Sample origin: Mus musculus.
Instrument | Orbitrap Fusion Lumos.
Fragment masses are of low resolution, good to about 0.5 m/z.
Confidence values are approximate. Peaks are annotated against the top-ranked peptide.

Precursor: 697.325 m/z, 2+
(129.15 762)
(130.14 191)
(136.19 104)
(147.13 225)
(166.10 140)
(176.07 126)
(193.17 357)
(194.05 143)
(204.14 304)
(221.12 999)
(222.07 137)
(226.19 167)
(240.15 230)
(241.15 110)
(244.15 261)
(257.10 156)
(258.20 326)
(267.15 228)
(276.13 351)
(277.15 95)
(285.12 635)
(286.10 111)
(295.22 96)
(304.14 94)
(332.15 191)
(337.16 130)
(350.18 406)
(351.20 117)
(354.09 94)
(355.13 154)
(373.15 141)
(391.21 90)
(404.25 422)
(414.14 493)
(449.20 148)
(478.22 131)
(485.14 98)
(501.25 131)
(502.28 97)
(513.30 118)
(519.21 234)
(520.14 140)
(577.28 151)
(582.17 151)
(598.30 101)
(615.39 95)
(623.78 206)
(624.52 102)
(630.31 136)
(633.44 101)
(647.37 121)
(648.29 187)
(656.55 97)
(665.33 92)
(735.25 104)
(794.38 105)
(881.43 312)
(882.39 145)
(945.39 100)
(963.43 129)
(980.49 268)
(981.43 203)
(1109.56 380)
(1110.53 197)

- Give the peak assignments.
    147.13 y1 +K
  276.13 y2 +E
  404.25 y3 +K
  519.21 y4 +D
  647.37 y5 +Q
  794.38 y6 +F
  881.43 y7 +S
  980.49 y8 +V
  1109.56 y9 +E
  623.78 y10 2+ +H
  285.12 b2 +M[Oxidation]H
  414.14 b3 +E
  513.30 b4 +V
  129.15 y1-H2O
  501.25 y4-H2O
  630.31 y5-NH3
  963.43 y8-NH3
  267.15 b2-H2O
  582.17 b5-H2O
  257.10 a2
  485.14 a4
  882.39 y7 isotope
  981.43 y8 isotope
  1110.53 y9 isotope

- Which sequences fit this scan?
  M[Oxidation]HEVSFQDKEK (confidence 99%)

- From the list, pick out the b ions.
  b2, b3 and b4.

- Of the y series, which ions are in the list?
  y1, y2, y3, y4, y5, y6, y7, y8, y9 and y10.

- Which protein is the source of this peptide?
  Kinesin heavy chain isoform 5C (Kif5c, P28738), residues 676 to 686.

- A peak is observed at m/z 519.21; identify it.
  The signal at m/z 519.21 is annotated y4: the last 4 residues (DKEK), charge 1+.